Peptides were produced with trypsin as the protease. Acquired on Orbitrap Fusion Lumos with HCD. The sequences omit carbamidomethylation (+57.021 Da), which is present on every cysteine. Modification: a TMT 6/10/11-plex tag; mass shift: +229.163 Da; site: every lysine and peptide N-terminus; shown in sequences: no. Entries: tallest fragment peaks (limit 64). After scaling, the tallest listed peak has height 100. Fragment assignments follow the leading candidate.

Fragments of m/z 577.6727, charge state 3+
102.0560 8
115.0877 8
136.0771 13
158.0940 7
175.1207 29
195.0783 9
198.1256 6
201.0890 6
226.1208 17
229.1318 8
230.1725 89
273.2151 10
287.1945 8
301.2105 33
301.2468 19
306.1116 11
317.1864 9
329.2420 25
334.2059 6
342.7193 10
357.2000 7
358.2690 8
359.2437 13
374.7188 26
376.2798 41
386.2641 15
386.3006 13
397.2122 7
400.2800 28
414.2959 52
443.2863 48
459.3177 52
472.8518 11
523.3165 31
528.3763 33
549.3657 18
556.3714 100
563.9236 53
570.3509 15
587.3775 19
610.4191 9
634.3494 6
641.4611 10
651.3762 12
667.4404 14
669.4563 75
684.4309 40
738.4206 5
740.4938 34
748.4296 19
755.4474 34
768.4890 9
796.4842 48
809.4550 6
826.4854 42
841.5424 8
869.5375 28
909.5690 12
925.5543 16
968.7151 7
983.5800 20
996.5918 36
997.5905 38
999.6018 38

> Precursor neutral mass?
1729.996 Da, i.e. (m/z − 1.00728) × 3.

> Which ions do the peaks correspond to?
376.28,y(1) +K
523.32,y(2) +M[+15.9949]
651.38,y(3) +Q
748.43,y(4) +P
374.72,y(4)++
287.19,b(1) +G
386.26,b(2) +V
443.29,b(3) +G
556.37,b(4) +I
669.46,b(5) +L
740.49,b(6) +A
869.54,b(7) +E
983.58,b(8) +N
459.32,y(2)-CH4SO
587.38,y(3)-CH4SO
634.35,y(3)-NH3
684.43,y(4)-CH4SO
342.72,y(4)-CH4SO++
358.27,a(2)
528.38,a(4)
641.46,a(5)
841.54,a(7)
102.06,imm. E
230.17,tag ion

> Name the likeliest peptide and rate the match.
  GVGILAENPQM[+15.9949]K, 99%
Apparently also in the isolation window: VAPLGEIAR, 2+, precursor 577.86. Ions: y(1) 175.12, y(3) 359.24, b(2) 400.28, b(4) 610.42, b(5) 667.44, y(7) 755.45, b(6) 796.48, y(8) 826.49, b(7) 909.57